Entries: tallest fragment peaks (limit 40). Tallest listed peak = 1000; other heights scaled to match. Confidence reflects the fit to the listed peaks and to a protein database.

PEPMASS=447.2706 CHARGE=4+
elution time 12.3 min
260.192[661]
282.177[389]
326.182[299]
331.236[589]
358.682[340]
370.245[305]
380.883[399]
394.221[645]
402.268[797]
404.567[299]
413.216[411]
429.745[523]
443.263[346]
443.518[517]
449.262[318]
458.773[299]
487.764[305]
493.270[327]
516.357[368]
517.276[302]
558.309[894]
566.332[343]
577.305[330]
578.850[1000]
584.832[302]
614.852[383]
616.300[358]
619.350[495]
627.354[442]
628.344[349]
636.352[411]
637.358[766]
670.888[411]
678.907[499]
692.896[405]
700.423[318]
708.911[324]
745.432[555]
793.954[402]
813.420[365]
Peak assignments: 260.19 y2 +LK, 331.24 y3 +A, 402.27 y4 +A, 449.26 y13^3, 708.91 y14^2 +A, 793.95 y16^2 +VA, 370.25 b4, 636.35 b13^2, 692.90 b14^2 +L, 282.18 b3-NH3, 627.35 b13-H2O^2
Ranking:
#1 KAVAASKERSGVSLAALK 90%
Modified residues: none; Chemical formula: C77H140N24O24; Calculated mass: 1785.0472 Da; Explained intensity: 28%; Backbone bonds with an ion: 7 of 17; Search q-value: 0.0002; Order not shown by the fragments: K1-A2, V3-A4, S6-S13, L17-K18

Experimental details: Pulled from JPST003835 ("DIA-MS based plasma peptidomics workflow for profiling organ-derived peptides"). In terms of species, the sample is from Mus musculus. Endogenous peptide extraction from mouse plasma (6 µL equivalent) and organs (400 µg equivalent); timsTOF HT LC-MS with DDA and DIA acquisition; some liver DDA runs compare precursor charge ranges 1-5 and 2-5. The sample: material: cerebellum; extract: endogenous peptide extract. The analysis was done without digesting the sample with a protease. MS/MS acquired on timsTOF HT.